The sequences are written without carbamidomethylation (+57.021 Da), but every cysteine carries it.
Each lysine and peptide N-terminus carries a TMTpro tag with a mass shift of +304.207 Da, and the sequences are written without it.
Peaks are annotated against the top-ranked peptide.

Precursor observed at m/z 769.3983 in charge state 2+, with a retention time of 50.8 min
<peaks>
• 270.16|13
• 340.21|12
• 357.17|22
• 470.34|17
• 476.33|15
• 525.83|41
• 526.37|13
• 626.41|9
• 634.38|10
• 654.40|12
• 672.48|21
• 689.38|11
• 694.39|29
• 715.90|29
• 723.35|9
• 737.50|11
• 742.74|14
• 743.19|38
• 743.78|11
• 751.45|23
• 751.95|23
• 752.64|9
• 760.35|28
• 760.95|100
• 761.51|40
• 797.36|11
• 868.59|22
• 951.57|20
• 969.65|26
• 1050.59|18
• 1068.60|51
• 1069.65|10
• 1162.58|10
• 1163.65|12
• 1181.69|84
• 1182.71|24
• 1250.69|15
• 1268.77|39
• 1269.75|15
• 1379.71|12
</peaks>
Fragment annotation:
- 270.16: y2 +HN
- 357.17: y3 +S
- 470.34: y4 +I
- 1162.58: y11
- 634.38: b4
- 797.36: b5 +Y
- 868.59: b6 +A
- 969.65: b7 +T
- 1068.60: b8 +V
- 1181.69: b9 +I
- 1268.77: b10 +S
- 340.21: y3-NH3
- 723.35: y7-H2O
- 951.57: b7-H2O
- 1050.59: b8-H2O
- 1163.65: b9-H2O
- 1250.69: b10-H2O
- 760.35: prec-H2O 2+
- 1069.65: b8 isotope
- 1182.71: b9 isotope
- 1269.75: b10 isotope
Ranking:
#1 ASGNYATVISHN, secure
Calculated monoisotopic mass: 1536.7857 Da; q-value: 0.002; Source protein: Large ribosomal subunit protein uL2 (RPL8, P62917); Position in protein: 129-140; Measured neutral mass: 1536.782 Da; Cleavage: one end was not made by the enzyme; Order not fixed by the main ion series: S2-N4, H11-N12

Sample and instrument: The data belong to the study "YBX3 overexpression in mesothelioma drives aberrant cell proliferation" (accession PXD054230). The analysed material came from Homo sapiens. Recorded for this sample: material: cultured cells; extract: OOPS interface (RNA-bound proteins); mixed conditions: mesothelioma patient-derived cell lines 7T, 8T, 13T and healthy primary control cells. Enzyme used for proteolysis: trypsin. Mass spectrometer Orbitrap Fusion Lumos, fragmentation CID. Low-resolution MS/MS; allow 0.5 m/z on fragment masses.